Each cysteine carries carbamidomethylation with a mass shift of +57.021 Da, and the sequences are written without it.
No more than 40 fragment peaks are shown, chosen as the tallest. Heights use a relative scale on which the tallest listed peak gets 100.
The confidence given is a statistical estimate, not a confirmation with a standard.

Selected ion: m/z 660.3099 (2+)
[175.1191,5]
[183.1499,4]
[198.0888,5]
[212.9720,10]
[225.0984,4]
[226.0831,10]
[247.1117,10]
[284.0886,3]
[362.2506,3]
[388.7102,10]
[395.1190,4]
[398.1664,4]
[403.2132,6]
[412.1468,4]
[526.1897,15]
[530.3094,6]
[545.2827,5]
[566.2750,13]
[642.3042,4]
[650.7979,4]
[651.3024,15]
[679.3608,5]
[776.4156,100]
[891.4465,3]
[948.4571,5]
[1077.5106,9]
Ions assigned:
  225.0984 b2-H2O
  226.0831 b2-NH3
  247.1117 y2
  388.7102 y6 2+
  403.2132 y3
  412.1468 b4-NH3
  526.1897 b5-H2O
  530.3094 PLYR internal
  566.2750 y4
  651.3024 prec-H2O 2+
  679.3608 y5
  776.4156 y6
  891.4465 y7
  948.4571 y8
  1077.5106 y9
Proposed peptides:
1. QNEGDPLYRPM (99%)
Explained intensity: 81%
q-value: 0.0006
Protein's organism: Brucella abortus
Order not fixed by the main ion series: Q1-N2, P10-M11

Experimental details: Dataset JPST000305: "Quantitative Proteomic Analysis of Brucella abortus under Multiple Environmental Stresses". Sampled organism(s): Brucella abortus. Digested with trypsin. The mass spectrometer was Q Exactive.